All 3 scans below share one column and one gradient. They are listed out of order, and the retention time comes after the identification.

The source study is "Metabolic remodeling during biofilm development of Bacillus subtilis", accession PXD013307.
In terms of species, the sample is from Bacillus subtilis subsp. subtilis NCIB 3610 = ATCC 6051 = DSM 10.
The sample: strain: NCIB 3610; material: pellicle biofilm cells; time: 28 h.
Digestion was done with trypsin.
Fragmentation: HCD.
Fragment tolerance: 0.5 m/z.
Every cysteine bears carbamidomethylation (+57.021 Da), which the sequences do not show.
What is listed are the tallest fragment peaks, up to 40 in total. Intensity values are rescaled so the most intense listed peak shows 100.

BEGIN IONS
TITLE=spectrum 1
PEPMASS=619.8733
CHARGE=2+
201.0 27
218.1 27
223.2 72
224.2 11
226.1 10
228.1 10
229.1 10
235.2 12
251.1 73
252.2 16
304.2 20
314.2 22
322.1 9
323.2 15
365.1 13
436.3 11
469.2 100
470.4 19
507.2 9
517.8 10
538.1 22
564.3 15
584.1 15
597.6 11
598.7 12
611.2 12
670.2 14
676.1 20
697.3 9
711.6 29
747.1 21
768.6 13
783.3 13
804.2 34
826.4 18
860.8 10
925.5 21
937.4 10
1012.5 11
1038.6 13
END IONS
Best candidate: SIIVELDPPKK (very strong, 99%)
Annotated peaks: 201.0 b_2, 314.2 b_3, 469.2 y_4, 470.4 y_4 isotope, 697.3 y_6, 826.4 y_7, 925.5 y_8, 1038.6 y_9
Retention time: 35.4 min

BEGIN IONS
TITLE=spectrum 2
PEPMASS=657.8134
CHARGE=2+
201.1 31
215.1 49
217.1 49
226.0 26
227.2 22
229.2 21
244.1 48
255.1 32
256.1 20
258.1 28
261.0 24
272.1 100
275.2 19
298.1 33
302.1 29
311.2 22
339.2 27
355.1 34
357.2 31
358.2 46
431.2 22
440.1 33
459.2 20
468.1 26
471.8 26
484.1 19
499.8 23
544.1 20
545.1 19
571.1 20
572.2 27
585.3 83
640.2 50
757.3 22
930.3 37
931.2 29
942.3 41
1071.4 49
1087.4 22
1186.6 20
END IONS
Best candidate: VDGLDDDPLNNK (very strong, 99%)
Annotated peaks: 215.1 b_2, 244.1 a_3, 261.0 y_2, 272.1 b_3, 357.2 a_4 or y_3-H2O, 585.3 y_5, 930.3 y_8
Retention time: 32.4 min

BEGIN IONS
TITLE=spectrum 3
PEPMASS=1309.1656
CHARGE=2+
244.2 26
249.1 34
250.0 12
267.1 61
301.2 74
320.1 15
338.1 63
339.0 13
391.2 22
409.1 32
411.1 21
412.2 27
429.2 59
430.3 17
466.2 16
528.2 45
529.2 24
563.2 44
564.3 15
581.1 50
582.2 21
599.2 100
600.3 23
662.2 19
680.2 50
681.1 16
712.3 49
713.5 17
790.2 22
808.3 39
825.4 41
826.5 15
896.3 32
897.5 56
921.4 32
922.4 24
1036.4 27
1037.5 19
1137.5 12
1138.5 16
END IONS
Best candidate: EHAAGDVQIDNQSDQIALLAVQGPK (very strong, 99%)
Annotated peaks: 244.2 y_2, 249.1 b_2-H2O, 267.1 b_2, 301.2 y_3, 320.1 b_3-H2O, 338.1 b_3, 391.2 b_4-H2O, 409.1 b_4, 411.1 y_4-H2O, 412.2 y_4-NH3, 429.2 y_4, 430.3 y_4 isotope, 466.2 b_5, 528.2 y_5, 563.2 b_6-H2O, 564.3 b_6-H2O isotope, 581.1 b_6, 582.2 b_6 isotope, 599.2 y_6, 600.3 y_6 isotope, 662.2 b_7-H2O, 680.2 b_7, 681.1 b_7 isotope, 712.3 y_7, 713.5 y_7 isotope, 790.2 b_8-H2O, 808.3 b_8, 825.4 y_8, 826.5 y_8 isotope, 921.4 b_9, 922.4 b_9 isotope, 1036.4 b_10, 1037.5 b_10 isotope, 1137.5 y_11
Retention time: 44.6 min